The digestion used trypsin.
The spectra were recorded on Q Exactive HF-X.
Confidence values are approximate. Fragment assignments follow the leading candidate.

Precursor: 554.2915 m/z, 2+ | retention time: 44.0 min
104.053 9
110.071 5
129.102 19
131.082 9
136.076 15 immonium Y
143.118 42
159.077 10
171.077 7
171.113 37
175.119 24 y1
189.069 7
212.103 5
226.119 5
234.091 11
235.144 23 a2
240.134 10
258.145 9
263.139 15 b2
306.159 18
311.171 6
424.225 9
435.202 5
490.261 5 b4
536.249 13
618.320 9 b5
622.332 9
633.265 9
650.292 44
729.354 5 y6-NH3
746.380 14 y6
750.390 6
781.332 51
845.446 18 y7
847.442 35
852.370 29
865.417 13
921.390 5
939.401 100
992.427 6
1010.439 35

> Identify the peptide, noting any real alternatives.
VYVQQTVDR
Confidence: 99%
Close rivals: nothing close
Likely interfering peptide: VASAMNTEMR (2+), giving b2 171.113, b3 258.145, y2 306.159, y3 435.202, y4 536.249, y5 650.292, y6 781.332, y7 852.370, y8 939.401, y9 1010.439